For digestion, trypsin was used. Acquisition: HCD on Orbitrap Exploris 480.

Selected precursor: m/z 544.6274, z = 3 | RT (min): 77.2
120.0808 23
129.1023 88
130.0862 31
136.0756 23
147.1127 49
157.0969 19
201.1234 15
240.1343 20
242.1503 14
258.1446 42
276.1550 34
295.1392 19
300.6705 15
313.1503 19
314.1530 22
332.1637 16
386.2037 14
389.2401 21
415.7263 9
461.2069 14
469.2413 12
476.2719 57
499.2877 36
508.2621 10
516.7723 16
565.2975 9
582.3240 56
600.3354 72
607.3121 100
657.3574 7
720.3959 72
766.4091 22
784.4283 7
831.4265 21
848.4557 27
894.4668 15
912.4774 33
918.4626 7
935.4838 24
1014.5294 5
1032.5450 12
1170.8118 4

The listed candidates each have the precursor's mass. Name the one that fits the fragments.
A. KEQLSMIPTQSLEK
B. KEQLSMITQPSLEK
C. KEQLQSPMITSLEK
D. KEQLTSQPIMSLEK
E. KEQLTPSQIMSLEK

It is E, KEQLTPSQIMSLEK. Matched b and y ions stand at 8 for A, 8 for B, 7 for C, 14 for D and 16 for E.

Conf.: 99%
Assignments: y1 +K 147.1127 | y2 +E 276.1550 | y3 +L 389.2401 | y4 +S 476.2719 | y5 +M 607.3121 | y6 +I 720.3959 | y7 +Q 848.4557 | y8 +S 935.4838 | y9 +P 1032.5450 | y9^2 516.7723 | b2 +KE 258.1446 | b3 +Q 386.2037 | b4 +L 499.2877 | b5 +T 600.3354 | b5^2 300.6705 | b8 +PSQ 912.4774 | y1-H2O 129.1023 | y1-NH3 130.0862 | y7-NH3 831.4265 | y7-H2O^2 415.7263 | y8-NH3 918.4626 | y9-H2O 1014.5294 | y9-NH3^2 508.2621 | b2-H2O 240.1343 | b5-H2O 582.3240 | b7-H2O 766.4091 | b8-H2O 894.4668 | int. SL 201.1234 | int. QL 242.1503 | int. PSQ-H2O 295.1392 | int. PSQ 313.1503 | int. IMS-H2O 314.1530 | int. IMS 332.1637 | int. MSLE 461.2069